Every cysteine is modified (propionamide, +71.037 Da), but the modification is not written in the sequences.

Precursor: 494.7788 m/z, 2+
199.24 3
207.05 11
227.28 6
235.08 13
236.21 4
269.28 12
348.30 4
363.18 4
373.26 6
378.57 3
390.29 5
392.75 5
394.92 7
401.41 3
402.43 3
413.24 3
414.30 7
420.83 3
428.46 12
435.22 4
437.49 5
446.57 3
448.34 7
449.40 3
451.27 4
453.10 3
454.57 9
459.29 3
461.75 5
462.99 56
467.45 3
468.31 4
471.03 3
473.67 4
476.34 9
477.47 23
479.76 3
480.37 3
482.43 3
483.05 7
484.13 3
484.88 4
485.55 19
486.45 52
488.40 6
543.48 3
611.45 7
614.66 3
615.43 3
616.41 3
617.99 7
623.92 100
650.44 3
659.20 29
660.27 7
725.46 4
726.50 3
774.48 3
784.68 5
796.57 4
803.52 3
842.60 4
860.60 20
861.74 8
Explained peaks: {"373.26": "y3 +PEK", "486.45": "y4 +L", "803.52": "y7 +GIM(+15.99)", "860.60": "y8 +G", "468.31": "y4-H2O", "861.74": "y8 isotope"}
Putative peptide: KGGIM(+15.99)LPEK
Match confidence: 95%
Molecular formula: C43H77N11O13S; Calculated monoisotopic mass: 987.5423 Da; Share of listed intensity explained: 16%; Bonds covered: 4 of 8; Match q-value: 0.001; Protein match: 10 kDa heat shock protein, mitochondrial (HSPE1, P61604); Protein's organism: Homo sapiens; Measured neutral mass: 987.543 Da; Peptide ends: one end was not made by the enzyme; Order taken from the database: G3-M5, P7-K9

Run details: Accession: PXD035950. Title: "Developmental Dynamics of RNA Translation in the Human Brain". The sample was sourced from Homo sapiens. Experimental condition: material: neurons. Cleavage enzyme: trypsin. Recorded with CID fragmentation (instrument: LTQ Orbitrap Velos). Fragment tolerance: 0.5 m/z.